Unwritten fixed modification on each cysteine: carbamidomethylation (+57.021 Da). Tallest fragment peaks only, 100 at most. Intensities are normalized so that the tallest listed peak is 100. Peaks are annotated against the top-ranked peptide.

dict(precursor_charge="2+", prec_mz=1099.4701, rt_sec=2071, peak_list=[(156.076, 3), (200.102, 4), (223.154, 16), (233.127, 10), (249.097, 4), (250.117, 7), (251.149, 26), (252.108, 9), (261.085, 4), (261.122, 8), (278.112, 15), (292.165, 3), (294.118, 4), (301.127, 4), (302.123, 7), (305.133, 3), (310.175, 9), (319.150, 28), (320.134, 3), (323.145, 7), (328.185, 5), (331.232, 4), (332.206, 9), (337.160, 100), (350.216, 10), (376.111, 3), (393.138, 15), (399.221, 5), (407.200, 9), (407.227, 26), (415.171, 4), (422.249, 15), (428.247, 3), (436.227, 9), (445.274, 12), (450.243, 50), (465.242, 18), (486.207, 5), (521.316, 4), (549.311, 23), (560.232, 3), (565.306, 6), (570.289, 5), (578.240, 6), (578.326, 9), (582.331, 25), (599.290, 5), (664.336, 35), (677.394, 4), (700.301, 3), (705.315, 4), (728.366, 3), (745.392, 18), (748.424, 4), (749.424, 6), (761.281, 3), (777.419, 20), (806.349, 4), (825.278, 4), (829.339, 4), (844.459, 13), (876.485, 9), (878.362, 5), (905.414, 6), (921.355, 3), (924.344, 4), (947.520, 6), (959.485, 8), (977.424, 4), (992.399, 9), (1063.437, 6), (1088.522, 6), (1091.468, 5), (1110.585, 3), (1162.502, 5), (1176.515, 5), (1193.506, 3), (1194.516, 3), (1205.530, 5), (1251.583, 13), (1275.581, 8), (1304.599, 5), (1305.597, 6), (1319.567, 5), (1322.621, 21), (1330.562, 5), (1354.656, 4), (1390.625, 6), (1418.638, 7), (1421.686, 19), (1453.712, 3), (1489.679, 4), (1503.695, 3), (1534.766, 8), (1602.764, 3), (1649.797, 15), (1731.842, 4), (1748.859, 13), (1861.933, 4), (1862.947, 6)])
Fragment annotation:
ion	m/z
y2	310.175
y3	407.227
y4	570.289
b2	278.112
b3	393.138
b6	705.315
y2-H2O	292.165
y9-CH4SO	1193.506
y10-CH4SO	1330.562
b2-NH3	261.085
b3-NH3	376.111
a2	250.117
y9-CH4SO 13C	1194.516
Peptide: NYDIQAVHM(ox)DDYFYPYK
How sure: very likely, 90%
Formula: C102H136N22O31S | Monoisotopic mass: 2196.9463 Da | Error: -9.4 ppm | Bonds covered: 6 of 16 | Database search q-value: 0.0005 | Protein match: Glycosyl hydrolase-like 10 domain-containing protein (Fjoh_4809, A5FAG6) | Organism: Flavobacterium johnsoniae | Neutral mass: 2196.926 Da

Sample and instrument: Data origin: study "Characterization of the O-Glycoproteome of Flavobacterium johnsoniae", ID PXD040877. Sample origin: Flavobacterium johnsoniae UW101. The protease here was trypsin. MS used: Orbitrap Fusion Lumos.